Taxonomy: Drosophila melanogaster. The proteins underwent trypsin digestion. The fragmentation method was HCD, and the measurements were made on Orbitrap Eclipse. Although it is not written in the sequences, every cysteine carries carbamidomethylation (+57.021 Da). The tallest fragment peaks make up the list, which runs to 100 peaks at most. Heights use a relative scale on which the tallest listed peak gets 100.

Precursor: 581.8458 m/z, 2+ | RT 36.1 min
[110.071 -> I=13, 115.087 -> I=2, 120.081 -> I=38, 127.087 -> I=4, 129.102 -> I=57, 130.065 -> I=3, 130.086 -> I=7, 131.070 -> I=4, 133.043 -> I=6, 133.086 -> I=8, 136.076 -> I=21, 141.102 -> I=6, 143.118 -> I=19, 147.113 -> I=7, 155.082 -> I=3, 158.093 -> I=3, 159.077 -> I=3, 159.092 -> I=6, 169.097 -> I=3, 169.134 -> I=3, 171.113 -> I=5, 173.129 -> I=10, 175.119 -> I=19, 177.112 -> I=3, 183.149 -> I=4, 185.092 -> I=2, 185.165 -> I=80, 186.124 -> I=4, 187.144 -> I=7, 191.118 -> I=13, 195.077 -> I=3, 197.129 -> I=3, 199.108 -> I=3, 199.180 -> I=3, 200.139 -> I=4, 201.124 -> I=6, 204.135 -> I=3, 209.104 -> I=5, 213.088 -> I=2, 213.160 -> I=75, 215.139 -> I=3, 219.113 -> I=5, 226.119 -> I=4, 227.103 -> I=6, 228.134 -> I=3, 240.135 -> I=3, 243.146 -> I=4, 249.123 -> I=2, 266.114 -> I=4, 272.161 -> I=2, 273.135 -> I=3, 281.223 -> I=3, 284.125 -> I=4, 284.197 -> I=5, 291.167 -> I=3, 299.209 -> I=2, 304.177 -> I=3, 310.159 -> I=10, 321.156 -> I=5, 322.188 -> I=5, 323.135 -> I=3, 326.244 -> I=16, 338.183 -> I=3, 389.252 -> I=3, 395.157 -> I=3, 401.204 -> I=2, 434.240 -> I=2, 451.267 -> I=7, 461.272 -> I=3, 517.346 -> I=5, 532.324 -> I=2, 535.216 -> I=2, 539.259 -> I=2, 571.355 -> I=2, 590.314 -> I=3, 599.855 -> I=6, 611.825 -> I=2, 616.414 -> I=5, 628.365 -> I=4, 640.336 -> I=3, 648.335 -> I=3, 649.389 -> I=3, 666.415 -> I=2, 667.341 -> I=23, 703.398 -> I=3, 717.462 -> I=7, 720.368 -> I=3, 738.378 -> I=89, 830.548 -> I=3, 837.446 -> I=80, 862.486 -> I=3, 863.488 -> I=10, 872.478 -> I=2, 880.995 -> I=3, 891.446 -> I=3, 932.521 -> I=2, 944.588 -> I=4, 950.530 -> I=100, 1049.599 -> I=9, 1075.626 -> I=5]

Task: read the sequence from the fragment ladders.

The precursor, m/z 581.8458 with charge state 2+, has neutral mass 1161.677 Da.

From the C-terminus, the y series, with water plus one proton (19.018) as its origin:
y1 175.119: +156.101 = R
y2 338.183: +163.064 = Y
y3 451.267: +113.084 = L/I
y5 667.341: +216.074 = a gap, perhaps D + T, or E + S
y6 738.378: +71.037 = A
y7 837.446: +99.068 = V
y8 950.530: +113.084 = L/I
y9 1049.599: +99.069 = V
From the final y ion to the full peptide (MH+): 113.09 = L/I

b ions: N-terminus first, starting mass one proton (1.007):
b2 213.160: +212.153 = a gap, perhaps L/I + V
b3 326.244: +113.084 = L/I

Reading, N- to C-terminus: LVLVA<gap 216.074>LYR (unresolved stretches are given as masses). Read L as L or I.

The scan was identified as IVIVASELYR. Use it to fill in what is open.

SE accounts for the 216.074 gap (calc. 216.075).
Whole peptide: calculated 1161.676 Da, measured 1161.677.

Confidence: 99%
Identified fragments: 136.08 = imm. Y, 143.12 = internal VA-CO, 158.09 = y1-NH3, 159.08 = internal AS, 171.11 = internal VA, 175.12 = y1, 185.17 = a2, 213.16 = b2, 284.20 = internal IVA, 321.16 = y2-NH3, 326.24 = b3, 338.18 = y2, 401.20 = internal ASEL, 434.24 = y3-NH3, 451.27 = y3, 667.34 = y5, 720.37 = y6-H2O, 738.38 = y6, 837.45 = y7, 932.52 = y8-H2O, 950.53 = y8, 1049.60 = y9